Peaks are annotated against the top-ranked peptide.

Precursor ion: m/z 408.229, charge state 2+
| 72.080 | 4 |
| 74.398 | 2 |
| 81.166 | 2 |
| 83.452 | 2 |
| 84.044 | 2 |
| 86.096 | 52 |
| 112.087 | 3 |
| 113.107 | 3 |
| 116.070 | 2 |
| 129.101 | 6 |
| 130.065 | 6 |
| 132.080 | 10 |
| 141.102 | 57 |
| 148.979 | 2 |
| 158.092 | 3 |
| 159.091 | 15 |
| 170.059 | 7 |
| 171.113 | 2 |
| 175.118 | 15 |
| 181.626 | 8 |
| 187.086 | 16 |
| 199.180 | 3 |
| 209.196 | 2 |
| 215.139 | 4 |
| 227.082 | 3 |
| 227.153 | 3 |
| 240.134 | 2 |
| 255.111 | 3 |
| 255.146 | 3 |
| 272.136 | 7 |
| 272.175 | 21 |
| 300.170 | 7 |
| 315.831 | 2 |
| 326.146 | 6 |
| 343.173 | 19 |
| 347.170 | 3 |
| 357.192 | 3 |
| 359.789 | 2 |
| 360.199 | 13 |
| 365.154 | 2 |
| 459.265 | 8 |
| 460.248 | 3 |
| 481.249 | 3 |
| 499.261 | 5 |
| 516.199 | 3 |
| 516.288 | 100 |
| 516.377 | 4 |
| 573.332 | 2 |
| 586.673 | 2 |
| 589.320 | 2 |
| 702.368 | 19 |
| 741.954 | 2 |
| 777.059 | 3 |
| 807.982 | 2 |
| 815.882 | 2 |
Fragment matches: 175.118 [y1] | 360.199 [y3] | 459.265 [y4] | 516.288 [y5] | 702.368 [y6] | 300.170 [b2] | 357.192 [b3] | 158.092 [y1-NH3] | 272.136 [y2-NH3] | 343.173 [y3-NH3] | 499.261 [y5-NH3] | 272.175 [a2] | 171.113 [internal VA] | 72.080 [immonium V] | 86.096 [immonium L/I] | 112.087 [immonium R-NH3] | 159.091 [immonium W]
Proposed peptide: LWGVANR (very strong)
Modified residues: none; Theoretical neutral mass: 814.4450 Da; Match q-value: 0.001; Measured neutral mass: 814.443 Da

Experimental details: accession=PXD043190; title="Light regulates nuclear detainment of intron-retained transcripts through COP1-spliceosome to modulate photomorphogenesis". Organism(s): Arabidopsis thaliana. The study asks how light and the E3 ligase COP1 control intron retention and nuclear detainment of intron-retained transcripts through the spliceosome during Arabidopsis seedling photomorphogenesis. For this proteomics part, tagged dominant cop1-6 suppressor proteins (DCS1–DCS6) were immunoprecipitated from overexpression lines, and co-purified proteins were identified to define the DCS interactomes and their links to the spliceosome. The protein sample was treated with trypsin for digestion. The mass spectrometer used was Orbitrap Fusion, with HCD as the fragmentation method.